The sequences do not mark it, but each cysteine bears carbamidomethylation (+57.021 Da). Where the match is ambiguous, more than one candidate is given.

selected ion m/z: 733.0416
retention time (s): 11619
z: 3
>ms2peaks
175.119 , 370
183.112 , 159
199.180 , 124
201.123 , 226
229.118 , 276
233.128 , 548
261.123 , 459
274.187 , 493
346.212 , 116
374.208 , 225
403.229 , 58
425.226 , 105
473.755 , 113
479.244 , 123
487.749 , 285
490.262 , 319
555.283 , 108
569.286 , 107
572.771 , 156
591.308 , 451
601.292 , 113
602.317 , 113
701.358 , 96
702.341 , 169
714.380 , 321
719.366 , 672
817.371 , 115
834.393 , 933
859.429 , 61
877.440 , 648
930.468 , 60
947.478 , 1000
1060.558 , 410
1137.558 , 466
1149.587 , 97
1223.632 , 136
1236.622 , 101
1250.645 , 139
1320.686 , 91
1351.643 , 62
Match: AGTNKEIYPYILDQTSEVR
Probability correct: 99%
Modifications: none
Molecular formula: C97H153N25O33
Explained intensity: 88%
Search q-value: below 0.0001
Annotation:
mz,ion
175.119,y1
201.123,internal LD-CO
229.118,internal LD
233.128,internal YP-CO
261.123,internal YP
274.187,y2
374.208,internal IYP
403.229,y3
487.749,b9^2
490.262,y4
569.286,b10^2
591.308,y5
601.292,b6
602.317,internal PYILD
701.358,y6-H2O
702.341,y6-NH3
714.380,b7
719.366,y6
817.371,y7-NH3
834.393,y7
859.429,b8-H2O
877.440,b8
947.478,y8
1060.558,y9
1137.558,b10
1223.632,y10
1250.645,b11
1320.686,y11

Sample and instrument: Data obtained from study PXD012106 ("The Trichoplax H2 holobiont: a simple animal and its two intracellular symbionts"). The sample material stems from Trichoplax sp. H2. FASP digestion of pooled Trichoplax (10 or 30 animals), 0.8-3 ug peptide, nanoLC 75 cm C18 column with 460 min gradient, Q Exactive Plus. Sample conditions: material: whole animals. Protease for the digest: trypsin. Frag. method: HCD.